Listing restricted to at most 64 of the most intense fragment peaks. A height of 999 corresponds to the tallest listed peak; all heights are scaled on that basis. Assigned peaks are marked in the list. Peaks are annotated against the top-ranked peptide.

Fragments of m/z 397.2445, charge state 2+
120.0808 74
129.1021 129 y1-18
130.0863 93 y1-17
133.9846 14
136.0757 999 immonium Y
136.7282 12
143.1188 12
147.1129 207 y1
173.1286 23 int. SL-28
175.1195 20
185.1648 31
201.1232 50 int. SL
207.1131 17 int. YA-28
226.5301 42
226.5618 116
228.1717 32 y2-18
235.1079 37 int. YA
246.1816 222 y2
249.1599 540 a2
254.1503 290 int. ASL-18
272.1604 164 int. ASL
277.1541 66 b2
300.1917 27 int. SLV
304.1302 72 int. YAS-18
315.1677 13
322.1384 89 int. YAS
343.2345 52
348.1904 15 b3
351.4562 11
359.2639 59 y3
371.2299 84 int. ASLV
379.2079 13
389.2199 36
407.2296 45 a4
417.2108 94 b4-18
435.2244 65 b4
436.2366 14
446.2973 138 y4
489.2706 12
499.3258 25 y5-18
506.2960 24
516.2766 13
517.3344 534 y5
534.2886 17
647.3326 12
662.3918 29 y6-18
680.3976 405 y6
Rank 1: LYASLVK
P(correct): 99%
Chemical formula: C38H64N8O10; Theoretical neutral mass: 792.4745 Da; Precursor mass error: -0.1 ppm; Bond coverage: 6 of 6; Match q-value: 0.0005; Observed mass: 792.474 Da; Order not fixed by the main ion series: none

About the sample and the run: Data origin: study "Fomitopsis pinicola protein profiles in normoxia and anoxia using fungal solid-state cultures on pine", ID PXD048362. The specimen is from Fomitopsis pinicola. The proteins were cleaved with trypsin. Data acquired on Orbitrap Exploris 480.